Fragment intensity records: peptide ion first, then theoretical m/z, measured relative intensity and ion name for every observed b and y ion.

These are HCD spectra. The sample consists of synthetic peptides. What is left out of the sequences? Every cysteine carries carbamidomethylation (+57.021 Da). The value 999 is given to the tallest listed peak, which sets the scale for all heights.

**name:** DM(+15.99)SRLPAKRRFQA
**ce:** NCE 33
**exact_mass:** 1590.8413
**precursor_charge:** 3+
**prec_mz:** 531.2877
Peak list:
487.288|999 y8^2+
543.830|568 y9^2+
521.283|194 y4
263.070|181 b2
619.287|120 b5
614.341|117 b10^2+
506.203|93 b4
403.243|84 y6^2+
310.147|68 b5^2+
536.290|58 b9^2+
339.196|50 y5^2+
365.182|48 y3
218.114|43 y2
253.605|42 b4^2+

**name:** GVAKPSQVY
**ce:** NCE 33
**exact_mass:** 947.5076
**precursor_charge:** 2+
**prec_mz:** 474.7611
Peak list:
182.081|999 y1
668.373|634 b7
157.097|300 b2
281.150|164 y2
540.314|162 b6
792.425|154 y7
767.441|142 b8
593.293|142 y5
721.388|73 y6
384.224|61 b8^2+
356.229|52 b4
228.134|51 b3
334.690|25 b7^2+
453.282|24 b5

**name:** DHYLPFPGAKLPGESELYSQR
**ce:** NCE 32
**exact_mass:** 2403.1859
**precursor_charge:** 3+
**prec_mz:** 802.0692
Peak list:
1165.548|999 y10
416.156|656 b3
253.093|607 b2
816.423|281 y15^2+
529.241|206 b4
938.484|165 y17^2+
773.362|144 b6
1278.632|133 y11
882.432|121 y7
1068.496|109 y9
583.278|109 y10^2+
175.119|94 y1
998.473|83 b9
390.210|73 y3
666.357|58 y5
553.273|57 y4
995.026|49 y18^2+
1011.474|47 y8
1631.839|44 y15
1076.557|38 y19^2+
639.820|33 y11^2+
889.957|32 y16^2+
1406.727|28 y12
795.400|27 y6
927.436|27 b8
620.330|27 b11^2+
626.293|25 b5
703.867|24 y12^2+
1126.568|22 b10
1534.786|22 y14
1393.726|19 b13
464.222|16 b8^2+